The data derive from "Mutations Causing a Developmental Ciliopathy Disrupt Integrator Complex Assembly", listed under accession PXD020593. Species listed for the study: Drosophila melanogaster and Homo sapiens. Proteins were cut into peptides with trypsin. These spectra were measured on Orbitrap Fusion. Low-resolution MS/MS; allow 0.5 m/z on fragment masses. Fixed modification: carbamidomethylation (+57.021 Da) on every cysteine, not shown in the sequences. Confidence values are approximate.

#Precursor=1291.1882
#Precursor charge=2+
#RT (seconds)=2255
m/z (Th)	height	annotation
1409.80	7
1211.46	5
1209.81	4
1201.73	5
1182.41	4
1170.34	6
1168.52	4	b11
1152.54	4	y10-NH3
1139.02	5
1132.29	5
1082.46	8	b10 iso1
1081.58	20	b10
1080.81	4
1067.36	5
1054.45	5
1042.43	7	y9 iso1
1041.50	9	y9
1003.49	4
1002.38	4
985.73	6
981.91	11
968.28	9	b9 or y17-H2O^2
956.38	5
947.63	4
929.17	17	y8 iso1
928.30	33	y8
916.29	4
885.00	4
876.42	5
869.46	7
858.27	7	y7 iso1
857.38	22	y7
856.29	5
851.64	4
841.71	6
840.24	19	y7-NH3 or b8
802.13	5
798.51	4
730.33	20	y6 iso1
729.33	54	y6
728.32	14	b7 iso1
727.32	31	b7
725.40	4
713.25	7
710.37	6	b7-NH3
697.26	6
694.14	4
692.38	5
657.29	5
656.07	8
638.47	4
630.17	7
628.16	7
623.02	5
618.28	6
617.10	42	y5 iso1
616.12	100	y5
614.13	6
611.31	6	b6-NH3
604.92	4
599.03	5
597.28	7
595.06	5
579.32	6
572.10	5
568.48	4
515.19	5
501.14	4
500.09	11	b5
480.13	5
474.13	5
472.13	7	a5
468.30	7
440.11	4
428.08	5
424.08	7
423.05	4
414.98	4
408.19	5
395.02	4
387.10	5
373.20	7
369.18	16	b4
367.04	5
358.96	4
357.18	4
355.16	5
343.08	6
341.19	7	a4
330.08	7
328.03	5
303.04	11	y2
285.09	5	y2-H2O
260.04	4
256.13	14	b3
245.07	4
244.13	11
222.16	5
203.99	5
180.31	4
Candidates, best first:
  AALIMQVLQLSDEQIAQLPSEQR (99%)
Modifications: none
Chemical formula: C111H189N31O37S
Explained intensity: 57%
Bonds covered: 12 of 22
Observed mass: 2580.362 Da
Order not fixed by the main ion series: A1-L3, Q6-V7, L8-L10, D12-Q14, P19-E21, Q22-R23